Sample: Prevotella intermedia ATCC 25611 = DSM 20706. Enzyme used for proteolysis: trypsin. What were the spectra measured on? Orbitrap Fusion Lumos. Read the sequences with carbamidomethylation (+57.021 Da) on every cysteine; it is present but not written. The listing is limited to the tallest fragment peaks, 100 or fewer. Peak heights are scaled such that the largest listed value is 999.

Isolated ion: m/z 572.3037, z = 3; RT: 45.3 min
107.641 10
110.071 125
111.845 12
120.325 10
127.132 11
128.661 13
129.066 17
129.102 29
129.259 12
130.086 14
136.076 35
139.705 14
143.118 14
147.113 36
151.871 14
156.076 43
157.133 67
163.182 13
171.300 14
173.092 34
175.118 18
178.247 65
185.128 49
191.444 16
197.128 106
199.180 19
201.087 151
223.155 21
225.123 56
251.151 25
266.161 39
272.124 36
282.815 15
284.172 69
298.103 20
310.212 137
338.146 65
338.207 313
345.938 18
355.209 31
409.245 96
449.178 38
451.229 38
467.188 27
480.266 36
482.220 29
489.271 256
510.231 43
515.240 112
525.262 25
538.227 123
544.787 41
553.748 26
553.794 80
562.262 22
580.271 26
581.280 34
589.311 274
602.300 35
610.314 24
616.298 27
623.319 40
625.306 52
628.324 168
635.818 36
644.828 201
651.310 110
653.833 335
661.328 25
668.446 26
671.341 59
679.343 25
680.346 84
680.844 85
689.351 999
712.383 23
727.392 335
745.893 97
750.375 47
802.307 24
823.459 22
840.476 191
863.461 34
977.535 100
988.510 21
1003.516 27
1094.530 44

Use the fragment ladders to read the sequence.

A neutral mass of 1713.889 Da follows from the precursor at m/z 572.3037 with charge 3+.

y series | from C-terminus | start H2O + H+ (19.018):
y1 147.113: +128.095 = K
y2 284.172: +137.059 = H
y3 355.209: +71.037 = A
y4 515.240: +160.031 = C(+57.02)
y5 628.324: +113.084 = L/I
y6 727.392: +99.068 = V
y7 840.476: +113.084 = L/I
y8 977.535: +137.059 = H
MH+ exceeds the last y ion by 737.36, corresponding to a gap of unknown composition

b ladder (N-terminus first), start = proton (1.007):
b(n) 225.123: +224.116 = a gap of unknown composition
b(n) 338.207: +113.084 = L/I
b(n) 409.245: +71.038 = A
b(n) 988.510: +579.265 = a gap of unknown composition

Joining the ladders at b 409.245 and y 977.535: 329.12 = a gap of unknown composition

Sequence with mass gaps: [gap 224.116]LA[gap 329.12]HLVLCAHK. Mass does not tell L from I, so L stands for either.

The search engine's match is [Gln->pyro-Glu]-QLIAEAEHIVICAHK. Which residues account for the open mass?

224.116: [Gln->pyro-Glu]-QL, 224.116 by calculation
329.12: EAE, 329.122 by calculation
Whole peptide: calculated 1713.887 Da, measured 1713.889.

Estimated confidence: 99%
Labelled peaks:
110.071: imm. H
129.102: y1-H2O
130.086: y1-NH3
147.113: y1
157.133: int. IA-CO
173.092: int. AE-CO
185.128: int. IA
197.128: a2
201.087: int. AE
223.155: int. HI-CO
225.123: b2
251.151: int. HI
266.161: y2-H2O
272.124: int. AEA
284.172: y2
310.212: a3
338.146: int. AEH
338.207: b3
355.209: y3
409.245: b4
451.229: int. AEHI
467.188: int. EAEH
482.220: int. ICAH
489.271: y8²⁺
515.240: y4
544.787: y9-H2O²⁺
553.794: y9²⁺
589.311: y10²⁺
628.324: y5
644.828: y11-H2O²⁺
653.833: y11²⁺
680.346: y12-H2O²⁺
680.844: b12²⁺
689.351: y12²⁺
727.392: y6
745.893: y13²⁺
840.476: y7
977.535: y8
988.510: b9